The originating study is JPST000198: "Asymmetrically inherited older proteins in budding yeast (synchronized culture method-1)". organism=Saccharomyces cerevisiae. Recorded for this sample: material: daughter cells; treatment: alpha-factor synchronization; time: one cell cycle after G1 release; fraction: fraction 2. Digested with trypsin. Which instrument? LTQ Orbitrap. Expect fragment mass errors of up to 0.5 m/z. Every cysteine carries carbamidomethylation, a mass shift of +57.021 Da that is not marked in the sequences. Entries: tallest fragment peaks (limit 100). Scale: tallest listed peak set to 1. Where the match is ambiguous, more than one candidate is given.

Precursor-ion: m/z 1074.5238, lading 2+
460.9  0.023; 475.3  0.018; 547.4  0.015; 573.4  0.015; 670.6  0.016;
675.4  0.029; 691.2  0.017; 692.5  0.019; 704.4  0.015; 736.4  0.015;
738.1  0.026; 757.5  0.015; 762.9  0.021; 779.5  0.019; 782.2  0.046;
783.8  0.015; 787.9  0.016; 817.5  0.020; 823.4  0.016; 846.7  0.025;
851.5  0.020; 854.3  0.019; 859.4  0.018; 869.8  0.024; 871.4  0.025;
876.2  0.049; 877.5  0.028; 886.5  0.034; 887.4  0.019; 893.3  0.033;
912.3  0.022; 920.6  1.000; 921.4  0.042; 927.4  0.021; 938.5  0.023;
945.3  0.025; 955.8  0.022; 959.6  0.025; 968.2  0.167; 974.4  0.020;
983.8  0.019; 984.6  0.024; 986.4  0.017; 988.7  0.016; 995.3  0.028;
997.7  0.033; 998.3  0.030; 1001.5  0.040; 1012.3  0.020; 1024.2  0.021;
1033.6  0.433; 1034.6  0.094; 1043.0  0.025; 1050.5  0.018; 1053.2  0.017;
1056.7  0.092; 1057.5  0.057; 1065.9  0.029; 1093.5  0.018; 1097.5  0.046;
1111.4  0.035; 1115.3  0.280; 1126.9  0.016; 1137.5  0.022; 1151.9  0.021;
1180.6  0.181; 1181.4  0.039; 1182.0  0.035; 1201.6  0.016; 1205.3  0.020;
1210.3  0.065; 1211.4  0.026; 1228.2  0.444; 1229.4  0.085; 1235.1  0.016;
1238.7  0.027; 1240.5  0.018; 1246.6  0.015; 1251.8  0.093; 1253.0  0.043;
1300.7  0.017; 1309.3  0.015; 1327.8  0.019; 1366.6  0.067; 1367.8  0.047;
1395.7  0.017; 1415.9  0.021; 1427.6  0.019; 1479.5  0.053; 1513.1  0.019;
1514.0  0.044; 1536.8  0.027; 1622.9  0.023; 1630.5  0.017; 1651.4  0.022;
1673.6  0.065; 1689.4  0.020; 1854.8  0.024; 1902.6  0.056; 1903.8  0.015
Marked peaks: 920.6 (y8); 1033.6 (y9 +L); 1180.6 (y10 +F); 1251.8 (y11 +A); 1366.6 (y12 +D); 959.6 (y16++); 782.2 (b6); 968.2 (b8 +DA); 1115.3 (b9 +F); 1228.2 (b10 +L); 1902.6 (b16); 1210.3 (b10-H2O); 1034.6 (y9 isotope); 1211.4 (b10-H2O isotope); 1229.4 (b10 isotope); 1253.0 (y11 isotope); 1903.8 (b16 isotope)
Potential peptides:
* MVEDCFDAFLPSYLTIVK [firm]
Monoisotopic mass: 2147.0319 Da
Matched intensity: 60%
Backbone bonds with an ion: 7 of 17
Protein: Oxygen-dependent coproporphyrinogen-III oxidase (HEM13, P11353)
Residues: 227-244
Neutral mass: 2147.033 Da
Residues the ladder does not order: M1-V2, E3-F6, P11-I16, V17-K18